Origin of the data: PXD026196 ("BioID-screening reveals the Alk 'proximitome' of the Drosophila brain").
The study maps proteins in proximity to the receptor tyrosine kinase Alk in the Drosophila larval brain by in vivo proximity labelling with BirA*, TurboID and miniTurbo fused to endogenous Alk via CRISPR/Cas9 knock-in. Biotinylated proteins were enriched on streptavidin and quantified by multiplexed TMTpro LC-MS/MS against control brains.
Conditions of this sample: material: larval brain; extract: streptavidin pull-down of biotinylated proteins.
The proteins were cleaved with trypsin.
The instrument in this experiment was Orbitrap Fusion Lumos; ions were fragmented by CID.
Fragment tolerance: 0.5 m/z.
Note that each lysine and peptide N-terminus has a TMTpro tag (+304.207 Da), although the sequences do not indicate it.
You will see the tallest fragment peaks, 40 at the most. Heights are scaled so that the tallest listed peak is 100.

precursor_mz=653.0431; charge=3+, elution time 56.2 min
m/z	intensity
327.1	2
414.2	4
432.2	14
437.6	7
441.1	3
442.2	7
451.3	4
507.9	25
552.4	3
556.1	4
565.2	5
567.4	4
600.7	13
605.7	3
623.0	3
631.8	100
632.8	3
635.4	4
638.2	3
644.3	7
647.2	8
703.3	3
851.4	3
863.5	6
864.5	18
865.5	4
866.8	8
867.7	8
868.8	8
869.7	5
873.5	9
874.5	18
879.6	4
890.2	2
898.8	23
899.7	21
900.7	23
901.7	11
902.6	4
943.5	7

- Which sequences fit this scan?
  IERPVDFM(ox)PTK
Match confidence: probable

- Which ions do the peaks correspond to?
  y_1 451.3, b_6^2 507.9, y_2 552.4, y_5 943.5